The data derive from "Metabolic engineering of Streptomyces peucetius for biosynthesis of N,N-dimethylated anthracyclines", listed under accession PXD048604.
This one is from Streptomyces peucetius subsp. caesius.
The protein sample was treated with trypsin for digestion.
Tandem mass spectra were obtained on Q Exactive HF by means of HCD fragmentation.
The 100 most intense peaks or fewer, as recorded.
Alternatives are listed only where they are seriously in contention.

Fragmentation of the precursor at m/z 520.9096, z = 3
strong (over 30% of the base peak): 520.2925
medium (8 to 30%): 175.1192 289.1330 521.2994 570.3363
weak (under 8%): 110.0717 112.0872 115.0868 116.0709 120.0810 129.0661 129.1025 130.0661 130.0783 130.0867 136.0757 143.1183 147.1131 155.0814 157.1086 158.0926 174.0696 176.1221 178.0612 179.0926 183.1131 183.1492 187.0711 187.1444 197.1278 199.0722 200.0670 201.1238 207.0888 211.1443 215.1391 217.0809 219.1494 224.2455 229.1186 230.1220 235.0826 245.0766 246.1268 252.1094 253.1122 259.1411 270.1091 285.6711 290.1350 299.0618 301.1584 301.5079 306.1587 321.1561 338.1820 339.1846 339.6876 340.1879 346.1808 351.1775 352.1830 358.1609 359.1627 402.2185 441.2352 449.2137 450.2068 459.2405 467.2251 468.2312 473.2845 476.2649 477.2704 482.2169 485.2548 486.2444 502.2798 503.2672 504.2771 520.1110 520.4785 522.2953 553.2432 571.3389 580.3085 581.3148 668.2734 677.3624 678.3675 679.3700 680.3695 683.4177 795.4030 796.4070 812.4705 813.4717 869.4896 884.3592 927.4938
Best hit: [Carbamidomethyl]-GHVMADTDPLEYR (likely, 65%) / GH[Carbamidomethyl]VMADTDPLEYR (unlikely, 5%) / something unlisted (unlikely, 30%)
The doubt is over which residue is modified.
Annotated peaks (best match): 110.0717 H immonium, 112.0872 R-NH3 immonium, 136.0757 Y immonium, 157.1086 y1-H2O, 158.0926 y1-NH3, 175.1192 y1, 176.1221 y1 isotope, 252.1094 b2, 253.1122 b2 isotope, 321.1561 y2-NH3, 338.1820 y2, 340.1879 int(PLE), 351.1775 b3, 352.1830 b3 isotope, 449.2137 y3-H2O, 467.2251 y3, 468.2312 y3 isotope, 482.2169 b4, 580.3085 y4, 581.3148 y4 isotope, 677.3624 y5, 678.3675 y5 isotope, 679.3700 y5 2nd isotope, 884.3592 b8